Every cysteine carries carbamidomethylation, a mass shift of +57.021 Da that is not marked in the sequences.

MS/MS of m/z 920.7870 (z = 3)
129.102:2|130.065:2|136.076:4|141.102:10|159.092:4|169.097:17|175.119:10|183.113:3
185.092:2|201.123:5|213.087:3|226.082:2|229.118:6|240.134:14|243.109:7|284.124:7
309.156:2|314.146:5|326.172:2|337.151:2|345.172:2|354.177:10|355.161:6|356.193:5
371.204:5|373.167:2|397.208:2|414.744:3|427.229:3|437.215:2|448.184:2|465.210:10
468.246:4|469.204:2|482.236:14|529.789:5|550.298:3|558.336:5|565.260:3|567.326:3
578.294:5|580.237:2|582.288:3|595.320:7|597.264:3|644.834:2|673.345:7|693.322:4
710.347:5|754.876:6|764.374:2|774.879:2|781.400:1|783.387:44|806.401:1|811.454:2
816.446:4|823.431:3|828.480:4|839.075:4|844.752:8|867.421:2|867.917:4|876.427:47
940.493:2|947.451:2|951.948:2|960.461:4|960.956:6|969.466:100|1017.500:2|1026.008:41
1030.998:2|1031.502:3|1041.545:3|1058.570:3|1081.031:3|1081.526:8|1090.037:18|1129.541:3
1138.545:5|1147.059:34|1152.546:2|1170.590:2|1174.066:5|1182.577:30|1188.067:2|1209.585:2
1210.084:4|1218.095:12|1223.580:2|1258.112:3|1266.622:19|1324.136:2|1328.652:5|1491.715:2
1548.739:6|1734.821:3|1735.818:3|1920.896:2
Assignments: 136.076 Y immonium | 141.102 int PA-28 | 159.092 W immonium | 169.097 int PA | 175.119 y1 | 185.092 int DP-28 | 201.123 a2 | 213.087 int DP | 229.118 b2 | 240.134 int PAA | 243.109 int NQ | 284.124 int DPA | 314.146 int ANQ | 326.172 b3 | 345.172 int WW-28 | 354.177 int PAAN | 355.161 int DPAA | 356.193 int NQI | 373.167 int WW | 397.208 b4 | 414.744 y8^2 | 427.229 int ANQI | 468.246 b5 | 482.236 int PAANQ | 529.789 y10^2 | 558.336 y6 | 565.260 b6-17 | 582.288 b6 | 595.320 int PAANQI | 644.834 y12^2 | 673.345 y13^2 | 693.322 b7-17 | 710.347 b7 | 754.876 y14^2 | 774.879 y15-17^2 | 783.387 y15^2 | 806.401 b8-17 | 811.454 y8-17 | 823.431 b8 | 828.480 y8 | 844.752 y23^3 | 867.421 y16-18^2 | 867.917 y16-17^2 | 876.427 y16^2 | 940.493 y9-17 | 960.461 y17-18^2 | 960.956 y17-17^2 | 969.466 y17^2 | 1017.500 y18-17^2 | 1026.008 y18^2 | 1041.545 y10-17 | 1058.570 y10 | 1081.031 y19-18^2 | 1081.526 y19-17^2 | 1090.037 y19^2 | 1138.545 y20-17^2 | 1147.059 y20^2 | 1170.590 y11-17 | 1174.066 y21-17^2 | 1182.577 y21^2 | 1209.585 y22-17^2 | 1210.084 y22-17^2 M+1 | 1218.095 y22^2 | 1258.112 y23-17^2 | 1266.622 y23^2 | 1324.136 y24^2 | 1328.652 y13-17 | 1491.715 y14-17 | 1548.739 y15-17 | 1734.821 y16-17 | 1735.818 y16-17 M+1 | 1920.896 y17-17
What it could be:
1. IDPAANQIWWGYGTETENRGGLGVR	99%
Theoretical neutral mass: 2759.3416 Da | Mass error: -0.9 ppm | Intensity explained: 89% | Bonds covered: 17 of 24 | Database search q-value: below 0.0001 | Measured neutral mass: 2759.339 Da

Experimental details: The material is from Prevotella intermedia ATCC 25611 = DSM 20706. enzyme=trypsin. The measurements were made on Orbitrap Fusion Lumos.